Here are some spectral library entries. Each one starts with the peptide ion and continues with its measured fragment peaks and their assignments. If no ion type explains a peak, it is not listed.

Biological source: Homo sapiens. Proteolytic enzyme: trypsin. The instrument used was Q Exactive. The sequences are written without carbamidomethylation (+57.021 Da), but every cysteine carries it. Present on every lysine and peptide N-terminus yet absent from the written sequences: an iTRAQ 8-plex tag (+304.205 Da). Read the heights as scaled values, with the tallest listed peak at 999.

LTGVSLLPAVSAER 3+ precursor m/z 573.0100
• [102.055, 148] <imm E>
• [141.102, 201] <int. PA-CO>
• [158.092, 75] <y1-NH3>
• [169.097, 308] <int. PA>
• [173.128, 59] <int. SL-CO>
• [175.119, 360] <y1>
• [183.113, 60] <int. SL-H2O>
• [201.124, 72] <int. SL>
• [268.165, 83] <int. PAV>
• [365.198, 90] <y7(2+)>
• [418.294, 483] <b1>
• [462.231, 142] <y4>
• [501.332, 60] <b2-H2O>
• [558.354, 72] <b3-H2O>
• [561.300, 198] <y5>
• [576.363, 285] <b3>
• [632.336, 212] <y6>
• [647.438, 56] <a4>
• [675.431, 195] <b4>
• [712.364, 58] <y7-NH3>
• [729.389, 999] <y7>
• [744.453, 488] <b5-H2O>
• [762.464, 301] <b5>
• [842.466, 65] <y8>
• [857.536, 145] <b6-H2O>
• [875.548, 102] <b6>
Estimated probability: 0.99

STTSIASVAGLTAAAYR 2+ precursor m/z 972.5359
• [136.076, 564] <imm Y>
• [158.093, 274] <y1-NH3>
• [175.119, 999] <y1>
• [392.241, 779] <b1>
• [663.356, 324] <b4-H2O>
• [681.367, 430] <b4>
• [822.455, 226] <y8>
• [893.482, 322] <y9>
• [1079.587, 357] <y11>
• [1150.626, 518] <y12>
• [1350.741, 258] <y14>
• [1552.831, 260] <y16>
Estimated probability: 0.99

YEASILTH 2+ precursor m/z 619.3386
• [110.072, 731] <imm H>
• [136.076, 224] <imm Y>
• [156.077, 999] <y1>
• [239.114, 210] <y2-H2O>
• [257.125, 253] <y2>
• [305.209, 323] <whole tag>
• [468.272, 204] <b1>
• [597.315, 188] <b2>
• [668.349, 154] <b3>
• [737.372, 238] <b4-H2O>
• [755.383, 269] <b4>
• [850.458, 127] <b5-H2O>
• [868.467, 99] <b5>
Estimated probability: 0.99

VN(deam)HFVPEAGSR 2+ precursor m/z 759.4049
• [110.072, 639] <imm H>
• [158.093, 160] <y1-NH3>
• [175.119, 577] <y1>
• [298.139, 133] <int. PEA>
• [305.209, 605] <whole tag>
• [390.209, 554] <y4>
• [400.160, 144] <int. N(deam)HF>
• [404.278, 631] <b1>
• [491.272, 260] <b6-H2O(2+)>
• [499.229, 120] <int. N(deam)HFV>
• [519.306, 887] <b2>
• [599.278, 181] <y6-NH3>
• [616.304, 633] <y6>
• [656.364, 285] <b3>
• [715.375, 272] <y7>
• [775.441, 143] <a4>
• [803.432, 255] <b4>
• [862.445, 304] <y8>
• [902.501, 151] <b5>
• [999.501, 999] <y9>
• [1114.521, 276] <y10>
Estimated probability: 0.99